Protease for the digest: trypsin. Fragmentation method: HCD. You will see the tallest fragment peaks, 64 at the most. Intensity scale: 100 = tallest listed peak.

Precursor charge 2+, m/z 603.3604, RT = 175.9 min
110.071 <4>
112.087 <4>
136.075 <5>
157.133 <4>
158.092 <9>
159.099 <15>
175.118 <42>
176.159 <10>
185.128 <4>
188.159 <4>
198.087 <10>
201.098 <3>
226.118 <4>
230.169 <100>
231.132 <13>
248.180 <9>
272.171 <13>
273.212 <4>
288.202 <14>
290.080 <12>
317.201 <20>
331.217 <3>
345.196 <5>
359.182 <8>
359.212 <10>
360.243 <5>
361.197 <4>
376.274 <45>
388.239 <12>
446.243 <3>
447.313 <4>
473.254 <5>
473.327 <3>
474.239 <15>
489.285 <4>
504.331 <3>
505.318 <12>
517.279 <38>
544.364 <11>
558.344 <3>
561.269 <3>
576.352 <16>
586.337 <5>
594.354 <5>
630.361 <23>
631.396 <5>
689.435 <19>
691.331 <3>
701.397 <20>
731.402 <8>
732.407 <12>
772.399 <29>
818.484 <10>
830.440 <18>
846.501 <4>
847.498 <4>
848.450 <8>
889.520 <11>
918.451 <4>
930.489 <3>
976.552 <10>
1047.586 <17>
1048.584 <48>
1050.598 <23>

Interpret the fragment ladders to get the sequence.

The precursor appears at m/z 603.3604 with charge 2+; its neutral mass is 1204.706 Da.

y ions, from the C-terminus, starting at water plus a proton (19.018):
y1 376.274: +357.256 = K(+229.16)
y2 505.318: +129.044 = E
y3 576.352: +71.034 = A
y4 689.435: +113.083 = L/I
y5 818.484: +129.049 = E
y6 889.520: +71.036 = A
Remaining mass between the last y ion and MH+: 316.19 = S with the terminal +229.16

b ladder from the N-terminus, baseline proton = 1.007:
b1 317.201: +316.194 = S with the terminal +229.16
b2 388.239: +71.038 = A
b3 517.279: +129.040 = E
b4 630.361: +113.082 = L/I
b5 701.397: +71.036 = A
b6 830.440: +129.043 = E
Subtracting water and the last b ion from MH+: 357.26 = K(+229.16)

The assignment is [TMT6plex]-SAELAEK[TMT6plex], and calculation gives its mass as 1204.707 Da. These steps cannot tell L from I.

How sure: high, 99%
Explained peaks: whole tag (230.17), y1 (376.27), b3 (517.28), b4 (630.36), b5 (701.40), b1 (317.20), y4 (689.44), b6 (830.44), y3 (576.35), y2 (505.32), b2 (388.24), y6 (889.52), y5 (818.48), precursor-H2O^2 (594.35), a2 (360.24), a3 (489.29), y3-H2O (558.34)